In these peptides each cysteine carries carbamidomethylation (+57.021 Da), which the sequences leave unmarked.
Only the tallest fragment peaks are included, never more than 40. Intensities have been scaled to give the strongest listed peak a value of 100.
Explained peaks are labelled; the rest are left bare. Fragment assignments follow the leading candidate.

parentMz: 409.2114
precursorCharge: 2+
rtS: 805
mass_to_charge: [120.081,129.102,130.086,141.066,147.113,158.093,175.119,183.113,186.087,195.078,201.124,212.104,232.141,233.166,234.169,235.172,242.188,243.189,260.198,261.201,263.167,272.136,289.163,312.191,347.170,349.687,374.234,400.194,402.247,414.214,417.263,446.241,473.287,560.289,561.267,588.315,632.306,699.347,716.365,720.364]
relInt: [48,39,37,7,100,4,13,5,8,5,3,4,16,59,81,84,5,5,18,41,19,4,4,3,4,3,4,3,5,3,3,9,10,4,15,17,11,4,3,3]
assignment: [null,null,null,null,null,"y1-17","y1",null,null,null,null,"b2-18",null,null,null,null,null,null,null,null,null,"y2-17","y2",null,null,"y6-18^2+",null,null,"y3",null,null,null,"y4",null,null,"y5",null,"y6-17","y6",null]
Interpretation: TQDAINR
ID confidence: fairly confident
Formula: C32H56N12O13 | Calculated mass: 816.4090 Da | Error: -0.9 ppm | Intensity explained: 10% | Protein: DDRGK domain-containing protein 1 (Ddrgk1, Q80WW9) | Position in protein: 243-249 | Organism: Mus musculus | Observed mass: 816.408 Da

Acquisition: Sampled organism(s): Mus musculus. Sample details: material: liver; extract: carbamyl-lysine peptide immunoenrichment. Digest: trypsin. The instrument was Orbitrap Fusion Lumos, and the fragmentation method was HCD.